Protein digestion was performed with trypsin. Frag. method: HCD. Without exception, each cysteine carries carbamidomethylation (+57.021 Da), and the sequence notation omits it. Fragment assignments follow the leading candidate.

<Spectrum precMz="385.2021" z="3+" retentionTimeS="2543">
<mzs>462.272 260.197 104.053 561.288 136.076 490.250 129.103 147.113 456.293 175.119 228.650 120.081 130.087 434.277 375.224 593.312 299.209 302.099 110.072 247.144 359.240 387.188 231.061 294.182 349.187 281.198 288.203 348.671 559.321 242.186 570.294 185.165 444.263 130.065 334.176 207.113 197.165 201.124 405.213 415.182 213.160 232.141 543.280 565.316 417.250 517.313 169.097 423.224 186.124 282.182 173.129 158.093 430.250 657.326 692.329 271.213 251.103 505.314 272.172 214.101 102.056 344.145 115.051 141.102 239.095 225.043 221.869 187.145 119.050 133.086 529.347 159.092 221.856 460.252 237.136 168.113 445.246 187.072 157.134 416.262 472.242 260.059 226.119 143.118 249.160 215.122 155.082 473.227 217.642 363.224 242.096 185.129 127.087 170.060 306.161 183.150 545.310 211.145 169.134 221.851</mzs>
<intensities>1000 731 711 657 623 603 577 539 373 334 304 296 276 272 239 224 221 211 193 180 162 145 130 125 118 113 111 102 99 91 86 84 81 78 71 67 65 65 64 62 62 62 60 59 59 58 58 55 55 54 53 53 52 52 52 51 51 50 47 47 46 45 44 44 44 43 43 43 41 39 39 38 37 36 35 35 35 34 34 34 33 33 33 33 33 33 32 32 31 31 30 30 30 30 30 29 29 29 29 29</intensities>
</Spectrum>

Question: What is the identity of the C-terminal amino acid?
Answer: Lysine, written K.

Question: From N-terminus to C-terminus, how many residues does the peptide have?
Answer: Peptide length = 10 residues.

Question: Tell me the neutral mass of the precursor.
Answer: 1152.584 Da; that is (m/z − 1.00728) times 3.

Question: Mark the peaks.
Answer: 147.113 -> y1 +K, 260.197 -> y2 +L, 375.224 -> y3 +D, 490.250 -> y4 +N[Deamidated], 561.288 -> y5 +A, 692.329 -> y6 +M, 186.124 -> b2 +KG, 299.209 -> b3 +L, 462.272 -> b4 +Y, 593.312 -> b5 +M, 129.103 -> y1-H2O, 130.087 -> y1-NH3, 242.186 -> y2-H2O, 472.242 -> y4-H2O, 473.227 -> y4-NH3, 543.280 -> y5-H2O, 168.113 -> b2-H2O, 169.097 -> b2-NH3, 281.198 -> b3-H2O, 282.182 -> b3-NH3, 141.102 -> b3-H2O++, 444.263 -> b4-H2O, 445.246 -> b4-NH3, 271.213 -> a3, 434.277 -> a4, 565.316 -> a5, 187.072 -> int AN[Deamidated], 231.061 -> int N[Deamidated]D, 302.099 -> int AN[Deamidated]D, 334.176 -> int GLY, 344.145 -> int N[Deamidated]DL, 415.182 -> int AN[Deamidated]DL, 104.053 -> imm. M, 136.076 -> imm. Y

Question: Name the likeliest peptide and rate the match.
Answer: KGLYMAN[Deamidated]DLK 99%

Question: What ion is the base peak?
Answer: m/z 462.272 is assigned as b4, that is, the first 4 residues (KGLY), charge 1+.